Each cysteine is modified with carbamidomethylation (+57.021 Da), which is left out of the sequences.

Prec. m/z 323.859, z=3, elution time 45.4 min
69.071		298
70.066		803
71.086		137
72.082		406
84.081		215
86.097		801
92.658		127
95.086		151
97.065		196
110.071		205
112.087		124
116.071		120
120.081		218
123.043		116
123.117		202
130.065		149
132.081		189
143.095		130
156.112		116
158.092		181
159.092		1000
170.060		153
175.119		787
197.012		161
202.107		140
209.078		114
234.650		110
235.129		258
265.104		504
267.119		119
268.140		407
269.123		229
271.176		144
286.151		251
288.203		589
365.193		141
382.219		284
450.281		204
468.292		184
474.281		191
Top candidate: ERPIWLR (prob. 0.90)
Theoretical neutral mass: 968.5556 Da; Explained intensity: 52%; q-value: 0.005; Protein: General transcription factor IIE subunit 1 (GTF2E1, P29083); Residues: 276-282; Measured neutral mass: 968.555 Da; Order taken from the database: E1-R2, P3-I4
Matched peaks: imm. P (70.066), imm. L/I (86.097), imm. R-NH3 (112.087), y1-NH3 (158.092), imm. W (159.092), y1 (175.119), b2-H2O (268.140), b2-NH3 (269.123), y2-NH3 (271.176), b2 (286.151), y2 (288.203), b3-H2O (365.193), y3 (474.281)

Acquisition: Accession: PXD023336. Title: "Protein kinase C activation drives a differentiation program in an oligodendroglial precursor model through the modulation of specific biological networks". Sample organism: Homo sapiens. Recorded for this sample: strain: MO3.13 oligodendroglial cell line; material: cells; treatment: untreated control; medium: DMEM high glucose with 10% FBS. The protein sample was treated with trypsin for digestion. Instrument used: Q Exactive. Fragmentation used: HCD.